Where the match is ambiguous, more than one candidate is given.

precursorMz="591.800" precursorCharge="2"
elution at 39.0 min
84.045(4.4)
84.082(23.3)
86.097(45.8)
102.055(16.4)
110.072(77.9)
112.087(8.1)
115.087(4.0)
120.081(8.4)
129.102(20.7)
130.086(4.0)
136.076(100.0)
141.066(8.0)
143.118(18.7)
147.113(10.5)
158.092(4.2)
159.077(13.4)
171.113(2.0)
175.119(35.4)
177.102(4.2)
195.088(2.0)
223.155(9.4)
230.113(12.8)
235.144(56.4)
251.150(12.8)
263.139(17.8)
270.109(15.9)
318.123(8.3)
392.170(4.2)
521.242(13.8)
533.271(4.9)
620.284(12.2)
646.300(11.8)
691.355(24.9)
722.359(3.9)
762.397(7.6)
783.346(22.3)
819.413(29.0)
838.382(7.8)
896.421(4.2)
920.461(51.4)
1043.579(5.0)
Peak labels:
175.119: y1+ +R
691.355: y6+
762.397: y7+ +A
819.413: y8+ +G
920.461: y9+ +T
263.139: b2+ +VY
158.092: y1-NH3+
318.123: y2-NH3+
235.144: a2+
141.066: internal TG-H2O
143.118: internal AV-CO
159.077: internal TG
171.113: internal AV
230.113: internal TGA
112.087: R-NH3 immonium
136.076: Y immonium
Best match: VYTGAVASVC[Carbamidomethyl]R
Probability: 0.99
Mods: carbamidomethylation on C10 | Intensity explained: 53% | Precursor neutral mass: 1181.585 Da

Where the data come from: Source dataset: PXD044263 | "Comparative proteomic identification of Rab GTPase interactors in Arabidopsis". Material from Arabidopsis thaliana was analysed. Experimental condition: strain: Col-0; material: roots; treatment: naphthyl acetic acid; dose: 5 µM; time: 3 days after treatment (17 days growth); medium: 0.3x Murashige and Skoog, 1% sucrose, liquid; extract: anti-GFP co-immunoprecipitation of crosslinked microsomes. Protein cleavage by trypsin. Spectra were acquired on Q Exactive.